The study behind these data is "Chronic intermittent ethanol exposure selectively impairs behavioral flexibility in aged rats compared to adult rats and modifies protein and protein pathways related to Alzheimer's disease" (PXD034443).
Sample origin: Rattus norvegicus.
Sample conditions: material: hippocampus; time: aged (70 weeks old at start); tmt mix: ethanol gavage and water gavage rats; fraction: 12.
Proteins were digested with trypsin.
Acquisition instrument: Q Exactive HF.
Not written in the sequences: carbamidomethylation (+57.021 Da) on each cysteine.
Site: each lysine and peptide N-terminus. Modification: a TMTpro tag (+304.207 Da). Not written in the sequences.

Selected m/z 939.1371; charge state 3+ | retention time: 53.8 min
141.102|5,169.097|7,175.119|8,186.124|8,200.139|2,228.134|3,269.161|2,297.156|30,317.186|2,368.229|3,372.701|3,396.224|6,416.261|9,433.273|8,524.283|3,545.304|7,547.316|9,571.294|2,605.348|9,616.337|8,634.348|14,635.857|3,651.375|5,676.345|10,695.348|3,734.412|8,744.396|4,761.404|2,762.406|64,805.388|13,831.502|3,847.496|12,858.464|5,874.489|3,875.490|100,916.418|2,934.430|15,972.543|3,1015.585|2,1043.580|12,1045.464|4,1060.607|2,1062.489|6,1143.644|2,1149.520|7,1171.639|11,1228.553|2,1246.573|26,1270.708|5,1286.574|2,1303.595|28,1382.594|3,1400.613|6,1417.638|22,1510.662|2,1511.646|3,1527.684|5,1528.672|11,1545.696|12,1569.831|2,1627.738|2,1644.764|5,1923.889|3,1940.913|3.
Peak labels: 175.119 = y1; 416.261 = y3; 545.304 = y4; 676.345 = y5; 805.388 = y6; 934.430 = y7; 1062.489 = y8; 1149.520 = y9; 1246.573 = y10; 1303.595 = y11; 1417.638 = y12; 1545.696 = y13; 1644.764 = y14; 1940.913 = y17; 433.273 = b1; 547.316 = b2; 634.348 = b3; 762.406 = b4; 875.490 = b5; 972.543 = b6; 1043.580 = b7; 1171.639 = b8; 1270.708 = b9; 1569.831 = b12; 916.418 = y7-H2O; 1045.464 = y8-NH3; 1228.553 = y10-H2O; 1286.574 = y11-NH3; 1400.613 = y12-NH3; 1527.684 = y13-H2O; 1528.672 = y13-NH3; 1627.738 = y14-NH3; 1923.889 = y17-NH3; 616.337 = b3-H2O; 744.396 = b4-H2O; 858.464 = b5-NH3; 734.412 = a4; 847.496 = a5; 1015.585 = a7; 1143.644 = a8; 141.102 = internal PA-CO; 169.097 = internal PA; 200.139 = internal QV-CO; 228.134 = internal QV; 297.156 = internal PAQ; 396.224 = internal PAQV; 524.283 = internal PAQVQ
Top candidate: QNSQLPAQVQNGPSQEEMEIQR (confidence 0.99)
PTMs: only the fixed ones
Elemental formula: C110[13C]7H192N34[15N]2O42S
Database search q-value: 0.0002
Protein: ENAH, actin regulator (Enah, A0A8I6GMP8)
Taxon: Rattus norvegicus
Residues whose order the peaks leave open: I20-Q21